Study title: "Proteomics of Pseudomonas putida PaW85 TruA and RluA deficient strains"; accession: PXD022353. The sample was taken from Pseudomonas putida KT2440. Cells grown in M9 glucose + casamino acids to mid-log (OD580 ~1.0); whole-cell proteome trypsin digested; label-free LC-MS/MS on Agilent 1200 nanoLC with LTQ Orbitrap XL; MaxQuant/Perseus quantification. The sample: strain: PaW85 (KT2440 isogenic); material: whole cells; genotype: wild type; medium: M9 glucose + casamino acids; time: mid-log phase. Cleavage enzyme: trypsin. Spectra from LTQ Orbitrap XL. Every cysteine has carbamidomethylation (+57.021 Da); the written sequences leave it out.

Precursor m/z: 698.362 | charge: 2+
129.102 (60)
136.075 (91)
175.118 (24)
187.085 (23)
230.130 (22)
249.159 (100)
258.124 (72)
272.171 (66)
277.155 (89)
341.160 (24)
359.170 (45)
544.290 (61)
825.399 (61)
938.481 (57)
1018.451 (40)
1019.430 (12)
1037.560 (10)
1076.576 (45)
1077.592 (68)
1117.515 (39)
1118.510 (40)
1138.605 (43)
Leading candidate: AWTVLSGHPYHK 90%
PTMs: none | Formula: C66H94N18O16 | Intensity explained: 50% | Backbone bonds with an ion: 5 of 11 | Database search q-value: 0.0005 | Protein: Ribosomal RNA large subunit methyltransferase H (rlmH, Q88DL7) | Position in protein: 144-155 | Species: Pseudomonas putida | Measured neutral mass: 1394.709 Da
Marked peaks: {"y4": 544.290, "y7": 825.399, "y8": 938.481, "y9": 1037.560, "y10": 1138.605, "b2": 258.124, "b3": 359.170, "y1-H2O": 129.102, "b3-H2O": 341.160, "a2": 230.130, "imm(Y)": 136.075}